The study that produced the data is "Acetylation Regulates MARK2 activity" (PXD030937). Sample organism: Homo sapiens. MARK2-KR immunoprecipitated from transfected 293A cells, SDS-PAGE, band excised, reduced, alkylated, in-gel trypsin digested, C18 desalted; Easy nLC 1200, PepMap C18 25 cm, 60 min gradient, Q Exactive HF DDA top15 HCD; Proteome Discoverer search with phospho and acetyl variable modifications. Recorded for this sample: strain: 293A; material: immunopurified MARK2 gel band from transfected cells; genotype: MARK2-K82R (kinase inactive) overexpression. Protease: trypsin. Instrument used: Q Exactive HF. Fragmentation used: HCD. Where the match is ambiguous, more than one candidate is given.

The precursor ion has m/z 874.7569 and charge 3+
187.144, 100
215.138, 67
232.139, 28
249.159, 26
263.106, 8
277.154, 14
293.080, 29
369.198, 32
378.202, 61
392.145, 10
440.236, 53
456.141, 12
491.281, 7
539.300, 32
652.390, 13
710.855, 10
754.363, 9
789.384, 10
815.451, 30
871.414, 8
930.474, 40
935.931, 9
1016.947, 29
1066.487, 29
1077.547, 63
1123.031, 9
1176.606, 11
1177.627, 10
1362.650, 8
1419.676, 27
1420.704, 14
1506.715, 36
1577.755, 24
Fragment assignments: 187.14 (a2), 215.14 (b2), 232.14 (y2), 249.16 (int. LY-CO), 263.11 (int. VM(+31.99)), 277.15 (int. LY), 293.08 (int. M(+31.99)E), 369.20 (y3), 378.20 (b3), 392.15 (int. VM(+31.99)E), 440.24 (y4), 456.14 (int. M(+31.99)EY), 491.28 (b4), 539.30 (y5), 652.39 (y6), 789.38 (y15++), 815.45 (y7), 930.47 (y8), 1016.95 (y18++), 1066.49 (y19++), 1077.55 (y9), 1123.03 (y20++), 1176.61 (y10), 1362.65 (y12), 1419.68 (y13), 1506.72 (y14), 1577.76 (y15)
Hits: {"TLYLVM(+31.99)EYASGGEVFDYLVAHGR": 0.85, "none of these": 0.15}
Chemical formula: C119H176N28O37S
Theoretical neutral mass: 2621.2472 Da
Error: +0.6 ppm
Matched intensity: 93%
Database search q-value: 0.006
Order not shown by the fragments: T1-L2, M6-Y8, G12-E13, G22-R23